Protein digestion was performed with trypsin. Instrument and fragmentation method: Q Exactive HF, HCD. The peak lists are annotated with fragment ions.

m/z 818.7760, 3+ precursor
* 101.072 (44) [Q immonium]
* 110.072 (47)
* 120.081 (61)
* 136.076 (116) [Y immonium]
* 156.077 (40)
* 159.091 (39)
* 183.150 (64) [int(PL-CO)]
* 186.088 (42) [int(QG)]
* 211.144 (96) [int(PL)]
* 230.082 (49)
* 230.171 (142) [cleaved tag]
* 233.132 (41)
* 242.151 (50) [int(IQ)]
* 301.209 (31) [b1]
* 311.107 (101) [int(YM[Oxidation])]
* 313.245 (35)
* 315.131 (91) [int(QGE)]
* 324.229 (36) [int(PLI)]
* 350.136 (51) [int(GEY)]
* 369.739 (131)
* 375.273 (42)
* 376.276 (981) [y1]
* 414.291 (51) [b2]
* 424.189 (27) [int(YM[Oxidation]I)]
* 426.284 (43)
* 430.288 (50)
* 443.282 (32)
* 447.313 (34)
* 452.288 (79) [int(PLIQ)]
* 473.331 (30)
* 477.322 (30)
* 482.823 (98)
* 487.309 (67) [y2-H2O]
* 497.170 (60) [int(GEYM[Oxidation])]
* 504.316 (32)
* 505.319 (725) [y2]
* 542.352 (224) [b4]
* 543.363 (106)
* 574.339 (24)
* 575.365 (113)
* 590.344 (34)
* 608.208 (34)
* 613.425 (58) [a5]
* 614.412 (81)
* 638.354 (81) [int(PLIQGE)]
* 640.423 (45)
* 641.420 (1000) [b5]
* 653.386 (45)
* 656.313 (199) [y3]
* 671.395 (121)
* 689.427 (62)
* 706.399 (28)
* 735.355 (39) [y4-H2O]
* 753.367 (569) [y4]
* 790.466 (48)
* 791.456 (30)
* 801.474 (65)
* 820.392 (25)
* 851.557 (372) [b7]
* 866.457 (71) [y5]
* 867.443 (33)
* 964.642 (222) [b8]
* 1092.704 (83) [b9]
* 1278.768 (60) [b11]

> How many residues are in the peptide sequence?
Residues: 18.

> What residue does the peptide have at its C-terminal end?
Lysine, symbol K.

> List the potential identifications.
[TMT6plex]-AIGAVPLIQGEYM[Oxidation]IPC[Trioxidation]EK[TMT6plex], probability 0.90

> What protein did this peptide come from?
Cathepsin D (Ctsd, P24268), residues 309 to 326.

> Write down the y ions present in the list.
y1, y2, y3, y4 and y5.